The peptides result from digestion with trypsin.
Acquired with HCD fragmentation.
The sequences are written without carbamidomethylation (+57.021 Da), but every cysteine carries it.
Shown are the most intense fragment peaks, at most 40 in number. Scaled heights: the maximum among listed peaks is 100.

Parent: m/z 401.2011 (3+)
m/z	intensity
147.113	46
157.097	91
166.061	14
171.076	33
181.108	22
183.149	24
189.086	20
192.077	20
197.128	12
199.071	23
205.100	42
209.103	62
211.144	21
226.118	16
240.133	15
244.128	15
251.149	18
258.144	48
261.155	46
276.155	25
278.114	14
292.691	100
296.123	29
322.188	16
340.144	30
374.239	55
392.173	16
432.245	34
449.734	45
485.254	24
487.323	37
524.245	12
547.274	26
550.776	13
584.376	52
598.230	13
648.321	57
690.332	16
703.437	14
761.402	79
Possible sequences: {"TMAHLTDGVEK": "99%"}
Modifications: none
Elemental formula: C50H84N14O18S
Calculated monoisotopic mass: 1200.5809 Da
Precursor mass error: +0.5 ppm
Intensity explained: 37%
Bond coverage: 9 of 10
From protein: Flagellar motor stator protein MotA (B9G79_03130, A0A1Z3N593)
Organism: Bdellovibrio bacteriovorus
Precursor neutral mass: 1200.581 Da
Fragment annotation: 147.113 y1; 205.100 a2; 258.144 y2-H2O; 276.155 y2; 322.188 int AHL; 340.144 int MAH; 432.245 y4; 449.734 y8²⁺; 485.254 y9²⁺; 547.274 y5; 550.776 y10²⁺; 648.321 y6; 761.402 y7